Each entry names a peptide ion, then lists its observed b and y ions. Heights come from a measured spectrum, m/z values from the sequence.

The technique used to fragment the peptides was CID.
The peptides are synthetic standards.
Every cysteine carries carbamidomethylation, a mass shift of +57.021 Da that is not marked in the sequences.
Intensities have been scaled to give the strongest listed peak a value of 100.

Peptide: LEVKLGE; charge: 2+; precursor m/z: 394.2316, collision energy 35
243.134 57 b2
342.202 4 b3
446.261 8 y4
545.329 100 y5
640.403 2 b6
674.372 9 y6

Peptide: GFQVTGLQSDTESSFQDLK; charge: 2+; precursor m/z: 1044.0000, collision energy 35
333.156 6 b3
375.224 7 y3
432.224 7 b4
503.282 10 y4
533.272 11 b5
590.293 5 b6
650.351 16 y5
703.377 35 b7
737.383 25 y6
824.415 50 y7
828.392 7 y15++
831.436 29 b8
877.926 16 y16++
918.468 16 b9
941.955 18 y17++
953.457 17 y8
1015.489 3 y18++
1033.495 6 b10
1054.505 22 y9
1134.543 9 b11
1169.532 32 y10
1256.564 100 y11
1263.585 23 b12
1350.617 15 b13
1384.623 60 y12
1437.649 8 b14
1497.707 16 y13
1554.728 54 y14
1584.718 10 b15
1655.776 40 y15
1712.776 10 b16
1754.844 8 y16
1827.803 10 b17
1940.887 8 b18

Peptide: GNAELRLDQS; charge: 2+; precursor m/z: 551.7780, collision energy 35
172.072 6 b2
234.108 31 y2
243.109 11 b3
349.135 8 y3
366.206 3 y6++
372.151 11 b4
377.714 3 b7++
430.727 2 y7++
435.227 11 b8++
462.219 17 y4
466.246 19 y8++
485.235 30 b5
499.257 100 b9++
523.267 13 y9++
618.321 32 y5
641.337 28 b6
731.405 36 y6
754.421 26 b7
860.447 26 y7
869.448 41 b8
931.484 17 y8
997.506 3 b9

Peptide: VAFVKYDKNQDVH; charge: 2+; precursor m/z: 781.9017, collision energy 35
255.145 19 y2
318.181 32 b3
370.172 6 y3
417.250 16 b4
428.201 29 y7++
498.231 65 y4
545.345 10 b5
573.781 26 y9++
597.319 6 b10++
612.274 23 y5
623.315 32 y10++
654.833 10 b11++
696.849 32 y11++
704.367 35 b12++
708.408 35 b6
732.367 35 y12++
740.369 58 y6
823.435 35 b7
855.396 32 y7
951.530 16 b8
1018.459 100 y8
1065.573 3 b9
1146.554 39 y9
1193.631 10 b10
1245.622 10 y10
1308.658 68 b11
1407.727 87 b12

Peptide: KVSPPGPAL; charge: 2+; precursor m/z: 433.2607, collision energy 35
132.102 3 y1
228.171 13 b2
300.192 6 y3
315.203 74 b3
332.195 10 b7++
357.213 3 y4
367.713 30 b8++
412.255 5 b4
454.266 6 y5
509.308 3 b5
551.319 100 y6
566.330 7 b6
638.351 24 y7
734.420 24 b8

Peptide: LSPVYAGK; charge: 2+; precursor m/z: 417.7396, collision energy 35
201.123 22 b2
317.682 100 y6++
361.198 2 y7++
634.356 56 y6
721.388 1 y7